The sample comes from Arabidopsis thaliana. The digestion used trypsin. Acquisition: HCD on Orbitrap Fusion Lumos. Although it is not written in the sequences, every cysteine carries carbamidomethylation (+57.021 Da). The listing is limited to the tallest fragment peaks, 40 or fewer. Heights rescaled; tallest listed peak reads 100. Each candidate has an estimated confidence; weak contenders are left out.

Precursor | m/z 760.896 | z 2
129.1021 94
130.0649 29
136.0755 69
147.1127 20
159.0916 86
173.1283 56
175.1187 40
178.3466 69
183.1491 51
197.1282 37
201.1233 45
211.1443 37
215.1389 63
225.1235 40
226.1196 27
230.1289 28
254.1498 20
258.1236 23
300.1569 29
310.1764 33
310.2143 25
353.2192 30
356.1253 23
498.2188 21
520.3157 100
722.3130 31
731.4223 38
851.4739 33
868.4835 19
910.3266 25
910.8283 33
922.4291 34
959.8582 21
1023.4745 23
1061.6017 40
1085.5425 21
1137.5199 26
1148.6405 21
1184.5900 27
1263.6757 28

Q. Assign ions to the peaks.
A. 129.1021 = y1-H2O; 136.0755 = immonium Y; 147.1127 = y1; 159.0916 = immonium W; 230.1289 = a2; 258.1236 = b2; 310.1764 = y2; 520.3157 = y4; 851.4739 = y7; 1061.6017 = y9; 1148.6405 = y10; 1263.6757 = y11

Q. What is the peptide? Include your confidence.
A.
#1 WADSPLSMLPIYK (0.99)

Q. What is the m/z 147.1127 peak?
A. m/z 147.1127 is due to y1, that is, the last residue (K), charge 1+.

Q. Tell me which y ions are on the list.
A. y1, y2, y4, y7, y9, y10 and y11.

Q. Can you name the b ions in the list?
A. b2.